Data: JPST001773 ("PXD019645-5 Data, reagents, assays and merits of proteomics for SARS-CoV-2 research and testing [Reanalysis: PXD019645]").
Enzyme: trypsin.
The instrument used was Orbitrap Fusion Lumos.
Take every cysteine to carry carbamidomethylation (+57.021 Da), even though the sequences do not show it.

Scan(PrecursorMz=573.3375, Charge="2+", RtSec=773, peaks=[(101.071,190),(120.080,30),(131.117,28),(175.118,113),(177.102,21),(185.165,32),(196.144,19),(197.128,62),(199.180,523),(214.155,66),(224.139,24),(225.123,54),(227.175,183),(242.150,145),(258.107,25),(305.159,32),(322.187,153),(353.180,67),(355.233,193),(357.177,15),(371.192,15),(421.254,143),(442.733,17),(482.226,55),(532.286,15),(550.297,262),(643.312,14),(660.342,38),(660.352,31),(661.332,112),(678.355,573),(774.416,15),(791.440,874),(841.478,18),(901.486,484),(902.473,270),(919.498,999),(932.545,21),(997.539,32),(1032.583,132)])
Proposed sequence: LLQLQEVFR
Confidence in the match: 0.99
Not ruled out: none close
Mods: none
Molecular formula: C53H88N14O14
Intensity explained: 93%
Backbone bonds with an ion: 8 of 8
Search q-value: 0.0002
Residues whose order the peaks leave open: none
What each peak is: Q immonium (101.071); F immonium (120.080); y1+ (175.118); a2+ (199.180); internal-LQ-CO (214.155); b2+ (227.175); internal-LQ (242.150); internal-QE (258.107); y2-NH3+ (305.159); y2+ (322.187); internal-LQE-H2O (353.180); b3+ (355.233); internal-QEV (357.177); internal-LQE (371.192); y3+ (421.254); y4-H2O+ (532.286); y4+ (550.297); y5-H2O+ (660.342); y5-NH3+ (661.332); y5+ (678.355); y6-NH3+ (774.416); y6+ (791.440); y7-H2O+ (901.486); y7-NH3+ (902.473); y7+ (919.498); y8+ (1032.583)